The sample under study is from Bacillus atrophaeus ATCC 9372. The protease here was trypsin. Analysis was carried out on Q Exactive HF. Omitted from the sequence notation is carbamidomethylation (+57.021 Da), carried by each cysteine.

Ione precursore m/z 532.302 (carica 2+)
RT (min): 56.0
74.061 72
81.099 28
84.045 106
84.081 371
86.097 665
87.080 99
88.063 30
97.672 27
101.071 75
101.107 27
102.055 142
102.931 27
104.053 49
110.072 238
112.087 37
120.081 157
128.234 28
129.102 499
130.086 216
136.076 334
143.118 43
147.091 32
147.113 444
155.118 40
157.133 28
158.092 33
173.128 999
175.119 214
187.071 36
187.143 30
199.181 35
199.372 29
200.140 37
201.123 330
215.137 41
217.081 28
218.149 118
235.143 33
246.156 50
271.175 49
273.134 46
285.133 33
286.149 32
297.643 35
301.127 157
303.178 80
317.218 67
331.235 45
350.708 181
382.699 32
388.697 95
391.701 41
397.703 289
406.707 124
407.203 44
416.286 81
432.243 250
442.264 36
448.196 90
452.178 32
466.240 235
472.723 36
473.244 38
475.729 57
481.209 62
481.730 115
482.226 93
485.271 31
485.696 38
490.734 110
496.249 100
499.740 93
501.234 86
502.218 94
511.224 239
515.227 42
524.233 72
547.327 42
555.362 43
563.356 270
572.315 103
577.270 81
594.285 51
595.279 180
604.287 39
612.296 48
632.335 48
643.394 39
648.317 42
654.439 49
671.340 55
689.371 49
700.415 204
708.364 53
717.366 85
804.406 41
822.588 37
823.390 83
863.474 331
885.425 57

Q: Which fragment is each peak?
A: y1+ = 147.113, y3+ = 317.218, y4+ = 416.286, y5+ = 563.356, y6+ = 700.415, y6++ = 350.708, y7+ = 863.474, y7++ = 432.243, b2+ = 201.123, b5+ = 648.317, b7+ = 804.406, y1-H2O+ = 129.102, y1-NH3+ = 130.086, a1+ = 74.061, a2+ = 173.128, int YH-CO = 273.134, int HF = 285.133, int YH = 301.127, int YHF = 448.196, Imm-K-NH3 = 84.081, Imm-L/I = 86.097, Imm-K = 101.107, Imm-H = 110.072, Imm-F = 120.081, Imm-Y = 136.076

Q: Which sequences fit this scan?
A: TVYHFVGIK (secure)

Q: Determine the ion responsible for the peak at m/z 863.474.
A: m/z 863.474 represents y7+, namely the last 7 residues (YHFVGIK), charge 1+.

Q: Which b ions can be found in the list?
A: b2, b5 and b7.

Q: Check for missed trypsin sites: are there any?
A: It has none.

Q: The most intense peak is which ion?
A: You are looking at a2+ at m/z 173.128, which corresponds to the first 2 residues (TV), charge 1+, minus CO.